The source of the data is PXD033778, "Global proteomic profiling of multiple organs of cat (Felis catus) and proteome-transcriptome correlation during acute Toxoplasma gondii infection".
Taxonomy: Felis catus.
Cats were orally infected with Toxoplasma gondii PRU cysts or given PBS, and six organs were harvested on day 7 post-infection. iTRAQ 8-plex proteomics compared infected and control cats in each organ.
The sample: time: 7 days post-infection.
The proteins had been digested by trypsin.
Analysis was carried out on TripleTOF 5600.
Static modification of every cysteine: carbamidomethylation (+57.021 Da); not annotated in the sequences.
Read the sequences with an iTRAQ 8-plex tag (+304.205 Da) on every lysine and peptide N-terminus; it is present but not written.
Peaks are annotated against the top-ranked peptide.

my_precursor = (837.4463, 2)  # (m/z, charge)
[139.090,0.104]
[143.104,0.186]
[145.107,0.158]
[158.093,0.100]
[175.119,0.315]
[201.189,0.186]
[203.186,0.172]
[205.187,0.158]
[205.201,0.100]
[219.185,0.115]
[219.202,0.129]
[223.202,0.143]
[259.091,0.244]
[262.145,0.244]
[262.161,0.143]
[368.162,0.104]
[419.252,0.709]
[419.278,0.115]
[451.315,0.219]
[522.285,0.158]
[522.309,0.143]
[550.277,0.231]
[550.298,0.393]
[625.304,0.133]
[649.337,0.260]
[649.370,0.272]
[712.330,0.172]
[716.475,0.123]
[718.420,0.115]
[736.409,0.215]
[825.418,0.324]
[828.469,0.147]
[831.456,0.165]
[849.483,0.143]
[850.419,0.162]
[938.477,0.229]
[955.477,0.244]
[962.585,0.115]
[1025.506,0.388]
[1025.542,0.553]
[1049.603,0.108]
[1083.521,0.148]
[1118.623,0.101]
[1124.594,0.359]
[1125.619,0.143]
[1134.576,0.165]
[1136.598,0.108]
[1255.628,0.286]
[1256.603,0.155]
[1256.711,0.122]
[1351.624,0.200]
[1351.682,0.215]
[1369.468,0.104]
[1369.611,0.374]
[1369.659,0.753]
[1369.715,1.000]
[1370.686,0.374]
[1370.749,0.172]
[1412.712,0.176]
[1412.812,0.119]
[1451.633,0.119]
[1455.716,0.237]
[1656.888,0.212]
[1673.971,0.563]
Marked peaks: 175.12 (y1), 625.30 (y5), 712.33 (y6), 825.42 (y7), 938.48 (y8), 1025.54 (y9), 1124.59 (y10), 1255.63 (y11), 419.25 (b1), 550.30 (b2), 649.37 (b3), 736.41 (b4), 849.48 (b5), 1049.60 (b7), 1412.71 (b10), 158.09 (y1-NH3), 831.46 (b5-H2O), 1118.62 (b8-H2O), 522.31 (a2)
Suggested sequence: NMVSILSSFESR, firm
Elemental formula: C65[13C]7H120N19[15N]O23S
Monoisotopic mass: 1672.8761 Da
Error: +1.2 ppm
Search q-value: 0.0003
Source protein: Exocyst complex component 7 (EXOC7, A0ABI7XY91)
Residues: 81-92
Species: Felis catus
Order taken from the database: S8-E10